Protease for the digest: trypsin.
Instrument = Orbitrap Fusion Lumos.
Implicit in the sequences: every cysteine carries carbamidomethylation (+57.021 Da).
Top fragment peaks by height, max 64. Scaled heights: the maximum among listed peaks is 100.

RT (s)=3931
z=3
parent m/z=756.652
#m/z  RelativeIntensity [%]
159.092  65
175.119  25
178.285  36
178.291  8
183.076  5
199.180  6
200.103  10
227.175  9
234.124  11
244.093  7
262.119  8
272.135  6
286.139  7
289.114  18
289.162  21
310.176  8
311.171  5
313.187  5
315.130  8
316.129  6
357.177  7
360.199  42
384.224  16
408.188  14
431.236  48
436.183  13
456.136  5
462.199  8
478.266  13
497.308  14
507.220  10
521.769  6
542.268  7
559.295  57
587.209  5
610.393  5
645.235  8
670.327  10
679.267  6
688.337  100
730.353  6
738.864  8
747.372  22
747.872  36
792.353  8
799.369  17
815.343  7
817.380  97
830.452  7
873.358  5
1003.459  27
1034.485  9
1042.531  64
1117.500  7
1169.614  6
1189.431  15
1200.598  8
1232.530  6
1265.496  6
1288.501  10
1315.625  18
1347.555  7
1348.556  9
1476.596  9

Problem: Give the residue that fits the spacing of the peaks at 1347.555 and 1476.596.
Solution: Between the peaks lies a gap of 129.041, matching glutamate (E), for which the residue mass is 129.043.

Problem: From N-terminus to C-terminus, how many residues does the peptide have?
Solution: Length: 20 residues.

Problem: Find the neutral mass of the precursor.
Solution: A neutral mass of 2266.934 Da follows from (m/z − 1.00728) × 3.

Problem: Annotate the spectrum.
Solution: 175.12 (y1 +R), 289.16 (y2 +N), 360.20 (y3 +A), 431.24 (y4 +A), 559.30 (y5 +Q), 688.34 (y6 +E), 817.38 (y7 +E), 1003.46 (y8 +W), 1117.50 (y9 +N), 1232.53 (y10 +D), 1347.56 (y11 +D), 1476.60 (y12 +E), 289.11 (b3 +SSN), 436.18 (b4 +F), 507.22 (b5 +A), 679.27 (b7 +DG), 792.35 (b8 +I), 1265.50 (b12), 272.14 (y2-NH3), 542.27 (y5-NH3), 670.33 (y6-H2O), 799.37 (y7-H2O), 815.34 (y14-NH3++), 408.19 (a4), 200.10 (int QA), 234.12 (int NF-CO), 244.09 (int ADG), 262.12 (int NF), 286.14 (int DGI), 316.13 (int WE), 357.18 (int ADGI), 159.09 (immonium W), 1348.56 (y11 M+1)

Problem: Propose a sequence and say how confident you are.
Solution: SSNFADGIEDDNWEEQAANR (confidence 99%)

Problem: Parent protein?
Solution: RNA polymerase sigma factor RpoH (rpoH, P0AGB5), residues 205 to 224.

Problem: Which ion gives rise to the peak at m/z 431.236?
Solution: The annotation at m/z 431.236 is y4, which stands for the last 4 residues (AANR), charge 1+.